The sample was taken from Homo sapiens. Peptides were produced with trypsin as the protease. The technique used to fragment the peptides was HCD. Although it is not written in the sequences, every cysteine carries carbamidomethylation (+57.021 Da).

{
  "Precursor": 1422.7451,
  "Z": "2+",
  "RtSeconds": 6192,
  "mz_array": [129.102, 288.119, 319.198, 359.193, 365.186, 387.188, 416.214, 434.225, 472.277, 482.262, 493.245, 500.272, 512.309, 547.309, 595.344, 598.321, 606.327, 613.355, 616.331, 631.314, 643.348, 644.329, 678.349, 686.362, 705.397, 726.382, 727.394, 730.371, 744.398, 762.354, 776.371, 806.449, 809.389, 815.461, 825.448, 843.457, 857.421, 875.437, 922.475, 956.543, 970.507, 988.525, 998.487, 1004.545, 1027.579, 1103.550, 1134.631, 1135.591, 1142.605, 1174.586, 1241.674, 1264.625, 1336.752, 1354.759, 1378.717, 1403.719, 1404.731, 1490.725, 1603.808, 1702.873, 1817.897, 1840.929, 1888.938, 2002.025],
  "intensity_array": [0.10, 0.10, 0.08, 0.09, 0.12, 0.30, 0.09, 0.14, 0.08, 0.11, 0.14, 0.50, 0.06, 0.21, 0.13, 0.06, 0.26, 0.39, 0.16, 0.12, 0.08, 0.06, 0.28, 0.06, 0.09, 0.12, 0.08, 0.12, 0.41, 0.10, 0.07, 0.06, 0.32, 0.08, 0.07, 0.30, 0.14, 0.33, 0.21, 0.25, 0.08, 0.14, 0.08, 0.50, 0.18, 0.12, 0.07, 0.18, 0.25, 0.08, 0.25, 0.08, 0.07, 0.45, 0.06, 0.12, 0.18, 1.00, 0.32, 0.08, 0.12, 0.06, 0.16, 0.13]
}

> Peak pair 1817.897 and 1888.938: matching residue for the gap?
The two peaks differ by 71.041; this matches alanine (A), residue mass 71.037.

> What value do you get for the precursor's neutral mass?
The calculation (m/z − 1.00728) × 2 returns 2843.476 Da.

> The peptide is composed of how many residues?
Length: 26 residues.

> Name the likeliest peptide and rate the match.
* AKTDSINILADVLPEEMPTTVLQSMK - very high, 99%

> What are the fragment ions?
129.10 y(1)-H2O+, 365.19 y(3)+, 416.21 b(4)+, 493.25 y(4)+, 512.31 PTTVL internal, 598.32 b(6)-H2O+, 606.33 y(5)+, 616.33 b(6)+, 705.40 y(6)+, 730.37 b(7)+, 806.45 y(7)+, 815.46 a(8)+, 825.45 b(8)-H2O+, 843.46 b(8)+, 956.54 b(9)+, 1004.55 y(9)+, 1027.58 b(10)+, 1135.59 y(10)+, 1142.61 b(11)+, 1241.67 b(12)+, 1264.63 y(11)+, 1336.75 b(13)-H2O+, 1354.76 b(13)+, 1378.72 y(25)-NH3++, 1490.73 y(13)+, 1603.81 y(14)+, 1702.87 y(15)+, 1817.90 y(16)+, 1840.93 b(17)+, 1888.94 y(17)+, 2002.03 y(18)+